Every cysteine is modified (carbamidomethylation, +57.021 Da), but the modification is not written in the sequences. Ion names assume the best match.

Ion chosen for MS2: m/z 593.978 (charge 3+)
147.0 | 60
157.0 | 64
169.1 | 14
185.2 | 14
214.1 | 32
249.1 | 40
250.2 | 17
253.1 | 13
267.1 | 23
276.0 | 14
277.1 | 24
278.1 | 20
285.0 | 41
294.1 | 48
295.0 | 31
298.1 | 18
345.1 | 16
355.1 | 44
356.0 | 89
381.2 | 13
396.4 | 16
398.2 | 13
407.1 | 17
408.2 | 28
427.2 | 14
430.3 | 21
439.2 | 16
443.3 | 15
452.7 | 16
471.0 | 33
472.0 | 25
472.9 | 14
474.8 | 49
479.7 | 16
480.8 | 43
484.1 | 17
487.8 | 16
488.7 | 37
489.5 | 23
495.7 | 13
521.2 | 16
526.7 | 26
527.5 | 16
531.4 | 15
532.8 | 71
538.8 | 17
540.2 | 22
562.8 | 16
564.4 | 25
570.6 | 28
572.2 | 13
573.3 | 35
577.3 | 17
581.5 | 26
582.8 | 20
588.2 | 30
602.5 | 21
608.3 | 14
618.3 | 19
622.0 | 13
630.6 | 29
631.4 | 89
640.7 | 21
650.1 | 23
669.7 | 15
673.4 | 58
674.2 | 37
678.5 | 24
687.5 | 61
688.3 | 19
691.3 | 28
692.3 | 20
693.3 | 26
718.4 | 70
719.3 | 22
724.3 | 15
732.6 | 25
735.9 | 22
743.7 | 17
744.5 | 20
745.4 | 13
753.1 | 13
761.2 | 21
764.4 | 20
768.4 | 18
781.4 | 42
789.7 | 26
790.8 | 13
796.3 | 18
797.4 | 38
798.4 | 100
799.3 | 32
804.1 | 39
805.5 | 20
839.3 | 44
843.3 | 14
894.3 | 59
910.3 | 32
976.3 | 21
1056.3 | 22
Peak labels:
147.0 y(1)
294.1 y(2)
407.1 y(3)
577.3 y(5)
691.3 y(6)
650.1 y(11)^2
718.4 y(12)^2
798.4 y(13)^2
532.8 y(13)^3
185.2 b(2)
345.1 b(3)
724.3 b(6)
839.3 b(7)
976.3 b(8)
488.7 b(8)^2
602.5 b(10)^2
687.5 b(12)^2
277.1 y(2)-NH3
673.4 y(6)-H2O
157.0 a(2)
588.2 prec-H2O^3
Top hit: ALCHEIDHLNGILFK
Reliability: secure, 99%
Chemical formula: C80H126N22O22S; Theoretical neutral mass: 1778.9138 Da; Matched intensity: 30%; Backbone bonds with an ion: 11 of 14; Protein match: Peptide deformylase (def, D6GQM8); Neutral mass: 1778.912 Da; Stretches of unproven order: A1-L2, E5-I6, G11-I12

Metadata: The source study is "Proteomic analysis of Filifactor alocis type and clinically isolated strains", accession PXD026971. Sample organism: Filifactor alocis. Plate-grown cells (FAA, anaerobic, 3 days) suspended in PBS, digested with PreOmics iST kit; nano-LC C18 (EASY-Spray) 110 min gradient, Orbitrap Fusion DDA, HCD ion trap MS/MS; pooled reference sample for Progenesis label-free quantification. Experimental condition: material: cells; medium: fastidious anaerobe agar; time: 3 days; extract: tryptic digest (PreOmics iST). Proteolysis was carried out with trypsin. Which instrument and fragmentation? Orbitrap Fusion and HCD. Fragment tolerance: 0.5 m/z.